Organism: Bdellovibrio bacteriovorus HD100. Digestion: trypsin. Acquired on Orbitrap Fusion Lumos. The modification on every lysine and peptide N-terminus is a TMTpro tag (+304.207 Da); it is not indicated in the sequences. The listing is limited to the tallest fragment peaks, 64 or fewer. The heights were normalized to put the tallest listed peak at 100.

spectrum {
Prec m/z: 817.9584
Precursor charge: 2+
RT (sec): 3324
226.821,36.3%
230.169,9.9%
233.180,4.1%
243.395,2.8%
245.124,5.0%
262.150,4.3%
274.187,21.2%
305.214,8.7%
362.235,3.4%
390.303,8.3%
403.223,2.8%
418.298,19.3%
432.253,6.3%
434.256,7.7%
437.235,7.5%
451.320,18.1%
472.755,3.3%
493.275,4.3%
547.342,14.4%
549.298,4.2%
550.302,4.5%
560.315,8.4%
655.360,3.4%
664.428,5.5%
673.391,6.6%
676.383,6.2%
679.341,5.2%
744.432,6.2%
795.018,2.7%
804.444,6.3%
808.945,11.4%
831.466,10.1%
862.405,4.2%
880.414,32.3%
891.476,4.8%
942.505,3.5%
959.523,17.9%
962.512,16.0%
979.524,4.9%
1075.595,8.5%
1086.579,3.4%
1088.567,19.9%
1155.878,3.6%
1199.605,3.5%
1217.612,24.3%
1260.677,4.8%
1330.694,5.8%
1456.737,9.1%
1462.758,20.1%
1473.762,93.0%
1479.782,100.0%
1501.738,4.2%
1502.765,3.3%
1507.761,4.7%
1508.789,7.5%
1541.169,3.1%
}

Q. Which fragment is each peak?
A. {"262.150": "y_2+", "432.253": "y_4+", "560.315": "y_5+", "673.391": "y_6+", "744.432": "y_7+", "831.466": "y_8+", "959.523": "y_9+", "1088.567": "y_10+", "1217.612": "y_11+", "418.298": "b_1+", "547.342": "b_2+", "676.383": "b_3+", "804.444": "b_4+", "891.476": "b_5+", "962.512": "b_6+", "1075.595": "b_7+", "1260.677": "b_9+", "245.124": "y_2-NH3+", "942.505": "y_9-NH3+", "1199.605": "y_11-H2O+", "390.303": "a_1+", "808.945": "prec-H2O++", "305.214": "tag ion"}

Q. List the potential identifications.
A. IEEQSAIQGISR (0.99)

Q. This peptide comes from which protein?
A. Acriflavin resistance protein (acrD, Q6MNU1), residues 798 to 809.

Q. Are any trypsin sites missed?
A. Zero missed sites.

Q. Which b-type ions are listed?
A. b1, b2, b3, b4, b5, b6, b7 and b9.